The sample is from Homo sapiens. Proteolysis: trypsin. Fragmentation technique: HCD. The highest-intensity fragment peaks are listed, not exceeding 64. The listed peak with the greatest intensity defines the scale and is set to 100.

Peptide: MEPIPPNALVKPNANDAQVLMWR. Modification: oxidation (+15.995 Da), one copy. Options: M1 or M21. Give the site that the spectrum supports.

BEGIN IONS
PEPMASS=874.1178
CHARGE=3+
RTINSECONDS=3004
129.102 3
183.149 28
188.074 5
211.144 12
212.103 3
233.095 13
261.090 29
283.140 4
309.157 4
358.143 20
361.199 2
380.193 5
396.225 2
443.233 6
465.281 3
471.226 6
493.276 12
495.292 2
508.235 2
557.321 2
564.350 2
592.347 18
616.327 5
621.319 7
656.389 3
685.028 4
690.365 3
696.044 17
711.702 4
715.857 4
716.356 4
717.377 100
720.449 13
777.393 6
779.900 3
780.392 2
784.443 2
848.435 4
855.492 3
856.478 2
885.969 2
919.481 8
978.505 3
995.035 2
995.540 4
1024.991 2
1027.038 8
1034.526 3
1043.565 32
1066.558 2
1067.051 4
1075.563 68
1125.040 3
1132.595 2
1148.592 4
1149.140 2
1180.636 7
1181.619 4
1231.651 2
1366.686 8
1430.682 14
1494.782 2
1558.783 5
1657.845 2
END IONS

Assigned site M21: MEPIPPNALVKPNANDAQVLM[Oxidation]WR. b2 at 261.090, b3 at 358.143 and y19^2 at 1075.563 can be explained by M21 but not by M1.

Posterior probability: 99%
Identified fragments: 233.095: a2, 261.090: b2, 283.140: PNA internal, 309.157: PPN internal, 358.143: b3, 361.199: y2, 380.193: PPNA internal, 396.225: PNAL internal, 443.233: a4, 471.226: b4, 493.276: PPNAL internal, 495.292: PNALV internal, 508.235: y3, 557.321: y4-CH4SO, 592.347: PPNALV internal, 621.319: y4, 656.389: y5-CH4SO, 715.857: y12^2, 716.356: y12^2 M+1, 779.900: y13^2, 784.443: y6-CH4SO, 848.435: y6, 885.969: y15^2, 919.481: y7, 978.505: y17^2, 995.035: y18-CH4SO^2, 995.540: y18-CH4SO^2 M+1, 1027.038: y18^2, 1043.565: y19-CH4SO^2, 1066.558: y19-H2O^2, 1067.051: y19-NH3^2, 1075.563: y19^2, 1180.636: y21^2, 1366.686: y12-CH4SO, 1430.682: y12, 1494.782: y13-CH4SO, 1558.783: y13, 1657.845: y14